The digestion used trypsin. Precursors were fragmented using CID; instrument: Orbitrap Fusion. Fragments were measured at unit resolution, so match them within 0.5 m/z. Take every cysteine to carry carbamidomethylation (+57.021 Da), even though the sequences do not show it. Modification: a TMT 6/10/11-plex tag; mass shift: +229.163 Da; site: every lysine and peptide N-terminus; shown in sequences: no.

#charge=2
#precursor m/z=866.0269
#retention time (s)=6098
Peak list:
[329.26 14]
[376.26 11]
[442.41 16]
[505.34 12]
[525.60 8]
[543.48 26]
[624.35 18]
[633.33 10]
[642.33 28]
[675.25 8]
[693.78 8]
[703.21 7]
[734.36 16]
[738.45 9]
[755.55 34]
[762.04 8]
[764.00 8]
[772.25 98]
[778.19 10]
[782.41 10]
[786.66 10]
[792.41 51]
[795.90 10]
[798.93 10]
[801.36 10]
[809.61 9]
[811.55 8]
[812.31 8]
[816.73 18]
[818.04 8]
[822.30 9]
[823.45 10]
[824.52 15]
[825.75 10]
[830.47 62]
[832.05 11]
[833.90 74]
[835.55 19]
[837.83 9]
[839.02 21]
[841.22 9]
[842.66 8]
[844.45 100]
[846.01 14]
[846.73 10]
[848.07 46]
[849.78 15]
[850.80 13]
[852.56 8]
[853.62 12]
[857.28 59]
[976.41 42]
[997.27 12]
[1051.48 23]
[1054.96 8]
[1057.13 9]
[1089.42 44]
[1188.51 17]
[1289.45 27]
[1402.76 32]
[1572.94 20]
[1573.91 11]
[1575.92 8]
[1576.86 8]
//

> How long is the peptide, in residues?
Number of residues: 11.

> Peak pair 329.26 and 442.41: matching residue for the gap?
Between the peaks lies a gap of 113.15, matching leucine or isoleucine (L/I), for which the residue mass is 113.08.

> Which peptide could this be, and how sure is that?
* VLTVINQTQKE (confidence 99%)

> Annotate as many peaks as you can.
329.26: b_1
442.41: b_2
505.34: y_2
543.48: b_3
624.35: b_4-H2O
633.33: y_3
642.33: b_4
734.36: y_4
755.55: b_5
792.41: b_10^2
852.56: b_6-NH3
857.28: precursor-H2O^2
976.41: y_6
1089.42: y_7
1188.51: y_8
1289.45: y_9
1402.76: y_10

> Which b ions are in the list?
b1, b2, b3, b4, b5 and b10.

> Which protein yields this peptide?
Large ribosomal subunit protein uL29 (RPL35, P42766), residues 57 to 67.

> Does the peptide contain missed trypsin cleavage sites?
It contains 1, located after K10.

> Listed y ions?
y2, y3, y4, y6, y7, y8, y9 and y10.